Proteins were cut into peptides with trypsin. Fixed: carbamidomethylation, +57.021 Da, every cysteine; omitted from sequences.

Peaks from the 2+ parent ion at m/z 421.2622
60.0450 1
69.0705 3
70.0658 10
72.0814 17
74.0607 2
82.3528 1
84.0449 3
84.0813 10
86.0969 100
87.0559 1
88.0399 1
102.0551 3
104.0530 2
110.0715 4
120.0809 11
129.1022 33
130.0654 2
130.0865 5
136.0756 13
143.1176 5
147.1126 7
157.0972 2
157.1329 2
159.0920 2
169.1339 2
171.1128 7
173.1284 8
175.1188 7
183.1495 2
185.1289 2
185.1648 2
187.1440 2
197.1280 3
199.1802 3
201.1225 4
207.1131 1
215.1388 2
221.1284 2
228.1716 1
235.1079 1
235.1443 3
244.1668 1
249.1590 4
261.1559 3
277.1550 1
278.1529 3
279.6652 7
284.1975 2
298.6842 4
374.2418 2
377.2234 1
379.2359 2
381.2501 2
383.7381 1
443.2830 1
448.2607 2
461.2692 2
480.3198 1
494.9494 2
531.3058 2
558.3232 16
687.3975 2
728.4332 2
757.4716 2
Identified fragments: 147.1126 -> y1 +K; 261.1559 -> y3 +GG; 374.2418 -> y4 +I; 461.2692 -> y5 +S; 558.3232 -> y6 +P; 279.6652 -> y6++; 728.4332 -> y8 +GL; 171.1128 -> b2 +LG; 284.1975 -> b3 +L; 381.2501 -> b4 +P; 129.1022 -> y1-H2O; 130.0865 -> y1-NH3; 143.1176 -> a2; 173.1284 -> internal SI-CO; 201.1225 -> internal SI; 60.0450 -> imm(S); 70.0658 -> imm(P); 84.0813 -> imm(K-NH3); 86.0969 -> imm(L/I)
Call: LGLPSIGGK
Match probability: 99%
Alternative assignments: -
Modifications: none
Elemental formula: C38H68N10O11
Monoisotopic mass: 840.5069 Da
Precursor mass error: +3.5 ppm
Intensity explained: 63%
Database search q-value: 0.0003
Precursor neutral mass: 840.510 Da
Residues the ladder does not order: none